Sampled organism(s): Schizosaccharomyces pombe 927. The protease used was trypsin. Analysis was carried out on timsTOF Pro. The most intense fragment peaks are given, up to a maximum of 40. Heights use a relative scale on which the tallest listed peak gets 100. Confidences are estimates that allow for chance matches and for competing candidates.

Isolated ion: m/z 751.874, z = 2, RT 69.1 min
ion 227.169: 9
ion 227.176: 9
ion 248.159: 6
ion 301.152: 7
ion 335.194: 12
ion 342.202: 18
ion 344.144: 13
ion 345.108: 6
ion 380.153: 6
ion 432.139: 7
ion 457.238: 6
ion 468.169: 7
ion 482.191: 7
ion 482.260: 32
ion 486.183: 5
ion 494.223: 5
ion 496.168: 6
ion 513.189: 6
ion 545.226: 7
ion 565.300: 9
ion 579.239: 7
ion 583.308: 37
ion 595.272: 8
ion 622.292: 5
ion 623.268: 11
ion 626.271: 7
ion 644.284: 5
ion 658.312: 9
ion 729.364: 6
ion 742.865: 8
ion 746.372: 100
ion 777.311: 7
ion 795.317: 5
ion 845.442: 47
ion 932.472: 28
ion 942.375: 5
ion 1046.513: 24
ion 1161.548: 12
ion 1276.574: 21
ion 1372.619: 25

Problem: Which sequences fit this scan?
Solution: LLDDNSVYTFSTK - 0.99

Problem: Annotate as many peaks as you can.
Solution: 248.159 [y2]; 335.194 [y3]; 482.260 [y4]; 583.308 [y5]; 746.372 [y6]; 845.442 [y7]; 932.472 [y8]; 1046.513 [y9]; 1161.548 [y10]; 1276.574 [y11]; 227.176 [b2]; 342.202 [b3]; 457.238 [b4]; 658.312 [b6]; 565.300 [y5-H2O]; 1372.619 [y12-NH3]; 742.865 [precursor-H2O(2+)]; 301.152 [NSV internal]; 344.144 [LDD internal]; 432.139 [DDNS internal]

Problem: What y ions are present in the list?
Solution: y2, y3, y4, y5, y6, y7, y8, y9, y10 and y11.

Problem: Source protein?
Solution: Phospholipid-transporting ATPase accessory subunit mug89 (mug89, Q1MTQ5), residues 220 to 232.